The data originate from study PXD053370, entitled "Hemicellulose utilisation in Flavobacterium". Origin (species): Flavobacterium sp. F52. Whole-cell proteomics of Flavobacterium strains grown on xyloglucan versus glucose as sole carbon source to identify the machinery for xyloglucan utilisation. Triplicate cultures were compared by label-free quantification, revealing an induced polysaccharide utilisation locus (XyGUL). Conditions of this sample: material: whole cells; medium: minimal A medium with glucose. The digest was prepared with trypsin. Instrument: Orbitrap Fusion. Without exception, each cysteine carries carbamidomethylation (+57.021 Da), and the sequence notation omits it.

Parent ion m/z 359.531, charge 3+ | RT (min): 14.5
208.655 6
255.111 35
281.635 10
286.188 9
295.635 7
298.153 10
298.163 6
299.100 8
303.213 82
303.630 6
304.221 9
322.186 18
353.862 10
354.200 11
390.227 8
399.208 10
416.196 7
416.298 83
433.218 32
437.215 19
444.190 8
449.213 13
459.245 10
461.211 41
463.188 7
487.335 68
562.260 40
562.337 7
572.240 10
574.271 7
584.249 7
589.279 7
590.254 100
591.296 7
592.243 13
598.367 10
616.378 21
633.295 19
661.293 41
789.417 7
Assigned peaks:
m/z 590.254: b6
m/z 416.298: y3
m/z 303.213: y2
m/z 487.335: y4
m/z 661.293: b7
m/z 562.260: a6
m/z 633.295: a7
m/z 572.240: b6-H2O
m/z 286.188: y2-NH3
m/z 208.655: y3 2+
Assignment: FADNAAAIRK (confidence 35%); else DKTDEAIKR as its M+1 isotope (confidence 15%)
Neutral mass: 1075.571 Da